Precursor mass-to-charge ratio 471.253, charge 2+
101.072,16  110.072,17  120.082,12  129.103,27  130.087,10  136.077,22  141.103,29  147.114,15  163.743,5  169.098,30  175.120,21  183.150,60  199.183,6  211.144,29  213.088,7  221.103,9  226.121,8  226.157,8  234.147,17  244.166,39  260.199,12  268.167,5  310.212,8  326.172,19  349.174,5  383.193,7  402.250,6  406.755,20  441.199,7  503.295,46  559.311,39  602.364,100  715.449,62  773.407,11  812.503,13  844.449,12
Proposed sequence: PAVDPLDSK
Reliability: 99%
Modified residues: none
Molecular formula: C41H68N10O15
Share of listed intensity explained: 31%
Measured neutral mass: 940.491 Da
Assignments: 129.10 y1-18; 130.09 y1-17; 141.10 a2; 147.11 y1; 169.10 b2; 234.15 y2; 268.17 b3; 326.17 int DPL; 349.17 y3; 383.19 b4; 441.20 int DPLD; 559.31 y5; 773.41 y7; 844.45 y8

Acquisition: Material from Saccharomyces cerevisiae was analysed. Sample details: material: mitochondria; genotype: wild type; method: Orbitrap Exploris 480, DDA positive mode. Protease: trypsin. The fragments were produced by HCD.